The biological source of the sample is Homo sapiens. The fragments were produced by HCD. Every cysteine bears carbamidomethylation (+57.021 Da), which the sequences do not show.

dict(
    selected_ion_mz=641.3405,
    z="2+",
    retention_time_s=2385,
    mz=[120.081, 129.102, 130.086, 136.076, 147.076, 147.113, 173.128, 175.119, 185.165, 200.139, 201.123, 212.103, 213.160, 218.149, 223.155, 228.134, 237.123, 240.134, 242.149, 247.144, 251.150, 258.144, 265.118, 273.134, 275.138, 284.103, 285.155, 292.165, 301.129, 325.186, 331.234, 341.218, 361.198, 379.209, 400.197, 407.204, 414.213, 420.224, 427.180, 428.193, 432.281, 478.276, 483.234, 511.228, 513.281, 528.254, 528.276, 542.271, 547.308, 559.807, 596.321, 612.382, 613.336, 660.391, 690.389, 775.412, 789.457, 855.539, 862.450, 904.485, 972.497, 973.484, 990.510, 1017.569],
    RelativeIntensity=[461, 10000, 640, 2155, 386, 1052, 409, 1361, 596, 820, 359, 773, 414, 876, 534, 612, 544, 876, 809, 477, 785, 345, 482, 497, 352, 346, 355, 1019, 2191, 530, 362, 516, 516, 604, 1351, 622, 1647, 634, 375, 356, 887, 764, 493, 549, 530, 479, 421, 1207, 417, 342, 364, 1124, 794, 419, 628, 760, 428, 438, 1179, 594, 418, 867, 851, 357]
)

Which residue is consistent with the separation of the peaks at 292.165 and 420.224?
Observed difference: 128.059. Matching residue: glutamine (Q). Residue mass: 128.059.

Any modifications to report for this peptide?
No modification to report.

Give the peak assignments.
147.113 is y1 +K, 218.149 is y2 +A, 331.234 is y3 +L, 432.281 is y4 +T, 547.308 is y5 +D, 660.391 is y6 +L, 775.412 is y7 +D, 862.450 is y8 +S, 990.510 is y9 +Q, 559.807 is y10²⁺ +K, 292.165 is b2 +YK, 420.224 is b3 +Q, 129.102 is y1-H2O, 130.086 is y1-NH3, 200.139 is y2-H2O, 201.123 is y2-NH3, 379.209 is y7-H2O²⁺, 972.497 is y9-H2O, 973.484 is y9-NH3, 275.138 is b2-NH3, 136.076 is Imm-Y

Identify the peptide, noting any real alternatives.
YKQSDLDTLAK (confidence 99%)

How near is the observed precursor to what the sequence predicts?
Referenced to the computed m/z of 641.3379, the error is +4.1 ppm.

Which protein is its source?
Ornithine transcarbamylase, mitochondrial (OTC, P00480), residues 143 to 153.